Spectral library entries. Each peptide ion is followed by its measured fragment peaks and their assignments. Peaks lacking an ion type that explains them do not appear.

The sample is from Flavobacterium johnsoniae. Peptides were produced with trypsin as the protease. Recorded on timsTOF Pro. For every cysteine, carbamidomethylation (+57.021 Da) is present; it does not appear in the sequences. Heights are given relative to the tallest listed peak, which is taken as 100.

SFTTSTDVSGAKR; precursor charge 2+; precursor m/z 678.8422
[
- [318.144, 1.1] b3-H2O
- [336.153, 1.8] b3
- [419.191, 4.6] b4-H2O
- [431.274, 3.0] y4
- [506.220, 1.7] b5-H2O
- [518.304, 9.1] y5
- [617.376, 6.2] y6
- [635.324, 2.3] y12(2+)
- [670.339, 1.5] parent-NH3(2+)
- [732.398, 7.5] y7
- [821.369, 2.2] b8-H2O
- [833.448, 14.1] y8
- [920.480, 17.6] y9
- [926.413, 1.4] b9
- [1021.526, 13.1] y10
- [1104.562, 5.3] y11-H2O
- [1122.582, 35.3] y11
- [1356.676, 100.0] parent
]
Match confidence: high

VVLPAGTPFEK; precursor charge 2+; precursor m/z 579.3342
[
- [258.144, 1.6] y2-H2O
- [520.274, 11.2] y4
- [678.342, 12.1] y6
- [749.385, 12.2] y7
- [846.437, 100.0] y8
- [959.507, 27.0] y9
]
Match confidence: high

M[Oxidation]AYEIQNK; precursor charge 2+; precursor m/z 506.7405
[
- [261.152, 13.7] y2
- [318.148, 4.6] b3-CH4SO
- [371.203, 12.8] y3-H2O
- [372.188, 45.9] y3-NH3
- [382.143, 20.9] b3
- [389.215, 18.1] y3
- [502.301, 38.1] y4
- [613.329, 13.3] y5-H2O
- [631.344, 65.0] y5
- [688.329, 5.1] b6-CH4SO
- [794.405, 100.0] y6
- [865.426, 15.6] y7
]
Match confidence: high

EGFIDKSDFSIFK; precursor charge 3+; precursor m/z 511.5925
[
- [494.294, 26.8] y4
- [543.775, 100.0] y9(2+)
- [600.321, 15.2] y10(2+)
- [641.378, 21.0] y5
- [756.401, 20.8] y6
- [971.530, 73.0] y8
- [1086.547, 12.4] y9
]
Match confidence: high

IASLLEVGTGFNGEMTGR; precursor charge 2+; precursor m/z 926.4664
[
- [333.186, 19.9] y3
- [385.244, 20.4] b4
- [470.333, 25.9] a5
- [498.334, 38.6] b5
- [627.371, 40.9] b6
- [650.293, 20.6] y6
- [726.436, 80.2] b7
- [734.343, 10.1] y14(2+)
- [764.336, 35.1] y7
- [790.886, 11.5] y15(2+)
- [917.462, 72.5] parent-H2O(2+)
- [941.532, 10.9] b10
- [968.433, 21.6] y9
- [1069.470, 37.0] y10
- [1108.500, 20.6] y11-H2O
- [1126.493, 100.0] y11
- [1202.621, 14.6] b12
- [1225.556, 39.6] y12
- [1354.613, 37.9] y13
]
Match confidence: high